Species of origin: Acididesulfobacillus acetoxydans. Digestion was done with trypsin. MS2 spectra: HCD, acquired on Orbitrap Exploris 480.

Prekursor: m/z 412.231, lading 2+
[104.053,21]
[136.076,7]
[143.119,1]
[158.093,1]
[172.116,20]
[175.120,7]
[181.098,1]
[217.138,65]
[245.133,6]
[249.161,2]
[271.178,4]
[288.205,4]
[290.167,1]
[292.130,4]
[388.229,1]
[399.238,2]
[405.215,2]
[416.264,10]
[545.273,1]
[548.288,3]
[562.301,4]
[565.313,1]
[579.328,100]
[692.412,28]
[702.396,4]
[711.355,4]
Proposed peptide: MIAGYLR (confidence 0.60)
Measured neutral mass: 822.447 Da
Assignments: 579.33 y5, 217.14 a2, 692.41 y6, 104.05 imm. M, 136.08 imm. Y, 175.12 y1, 245.13 b2, 292.13 int(AGY), 271.18 y2-NH3, 562.30 y5-NH3, 288.21 y2, 405.22 int(IAGY), 290.17 y5(2+), 158.09 y1-NH3